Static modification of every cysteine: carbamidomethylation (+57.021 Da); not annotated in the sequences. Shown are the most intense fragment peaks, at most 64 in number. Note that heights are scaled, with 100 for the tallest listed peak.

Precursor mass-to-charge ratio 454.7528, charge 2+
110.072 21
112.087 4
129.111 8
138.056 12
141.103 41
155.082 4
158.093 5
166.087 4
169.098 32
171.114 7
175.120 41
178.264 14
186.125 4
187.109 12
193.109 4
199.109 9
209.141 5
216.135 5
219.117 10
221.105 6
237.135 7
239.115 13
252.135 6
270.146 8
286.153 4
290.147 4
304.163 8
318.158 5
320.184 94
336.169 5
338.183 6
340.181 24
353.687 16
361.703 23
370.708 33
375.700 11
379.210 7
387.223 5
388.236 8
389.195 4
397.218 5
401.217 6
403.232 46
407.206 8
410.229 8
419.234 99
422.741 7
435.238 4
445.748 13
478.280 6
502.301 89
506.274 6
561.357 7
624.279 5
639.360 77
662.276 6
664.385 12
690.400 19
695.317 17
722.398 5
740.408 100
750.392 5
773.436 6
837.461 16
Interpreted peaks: {"immonium H": 110.072, "immonium R-NH3": 112.087, "a2": 141.103, "y1-NH3": 158.093, "b2": 169.098, "int PT-CO": 171.114, "y1": 175.120, "int PT": 199.109, "int HV-CO": 209.141, "int TH-H2O": 221.105, "int HV": 237.135, "int TH": 239.115, "b3-H2O": 252.135, "b3": 270.146, "y2-H2O": 286.153, "y2": 304.163, "int PTH-H2O": 318.158, "y5^2": 320.184, "int PTH": 336.169, "int THV": 338.183, "y6-H2O^2": 361.703, "y6^2": 370.708, "a4": 379.210, "b4-H2O": 389.195, "y3": 403.232, "b4": 407.206, "y7-H2O^2": 410.229, "y7^2": 419.234, "int PTHV": 435.238, "parent-H2O^2": 445.748, "a5": 478.280, "y4": 502.301, "b5": 506.274, "y5": 639.360, "y6-H2O": 722.398, "y6": 740.408, "y7": 837.461}
ID: APTHVVER (confidence 99%)
Modifications: none
Theoretical neutral mass: 907.4876 Da
Precursor mass error: +3.8 ppm
Intensity explained: 78%
Cleavages seen: 7 of 7
Order taken from the database: none

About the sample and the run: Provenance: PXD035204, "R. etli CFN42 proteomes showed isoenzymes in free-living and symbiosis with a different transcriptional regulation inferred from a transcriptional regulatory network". The analysed material came from Rhizobium etli CFN 42. Digestion enzyme: trypsin. Instrument and fragmentation method: LTQ, HCD.